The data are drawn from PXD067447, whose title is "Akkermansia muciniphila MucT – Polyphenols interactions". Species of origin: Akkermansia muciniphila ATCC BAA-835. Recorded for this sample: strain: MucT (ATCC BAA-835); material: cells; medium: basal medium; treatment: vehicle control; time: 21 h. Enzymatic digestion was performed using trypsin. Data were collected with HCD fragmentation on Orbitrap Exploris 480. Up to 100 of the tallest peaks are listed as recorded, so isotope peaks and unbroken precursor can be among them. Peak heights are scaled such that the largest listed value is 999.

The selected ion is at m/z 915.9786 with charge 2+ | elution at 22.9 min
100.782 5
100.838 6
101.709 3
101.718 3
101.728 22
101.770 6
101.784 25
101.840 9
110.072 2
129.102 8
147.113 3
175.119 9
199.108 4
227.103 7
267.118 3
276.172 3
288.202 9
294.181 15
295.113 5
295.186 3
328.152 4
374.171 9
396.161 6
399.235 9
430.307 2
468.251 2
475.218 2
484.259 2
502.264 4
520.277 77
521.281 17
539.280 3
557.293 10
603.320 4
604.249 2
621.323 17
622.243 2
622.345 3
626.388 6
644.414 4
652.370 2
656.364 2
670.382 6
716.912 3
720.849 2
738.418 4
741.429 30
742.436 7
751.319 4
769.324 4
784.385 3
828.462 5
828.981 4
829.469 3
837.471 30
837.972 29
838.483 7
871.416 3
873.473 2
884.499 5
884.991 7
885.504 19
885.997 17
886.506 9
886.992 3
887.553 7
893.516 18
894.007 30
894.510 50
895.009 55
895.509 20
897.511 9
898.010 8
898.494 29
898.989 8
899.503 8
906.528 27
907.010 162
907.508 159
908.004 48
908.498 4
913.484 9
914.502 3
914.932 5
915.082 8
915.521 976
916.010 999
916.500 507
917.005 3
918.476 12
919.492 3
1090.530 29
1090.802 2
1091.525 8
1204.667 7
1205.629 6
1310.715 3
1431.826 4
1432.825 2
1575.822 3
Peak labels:
m/z 175.119: y1+
m/z 276.172: y2+
m/z 626.388: b6+
m/z 741.429: b7+
m/z 742.436: b7+ M+1
m/z 913.484: b9+
m/z 918.476: y8+
m/z 1090.530: y10+
m/z 1091.525: y10+ M+1
m/z 1310.715: b13+
Best candidate: VRVVTAN[+0.9840]GDQLGVMNTR
Reliability: moderate
Lower-ranked matches: none
Observed mass: 1829.943 Da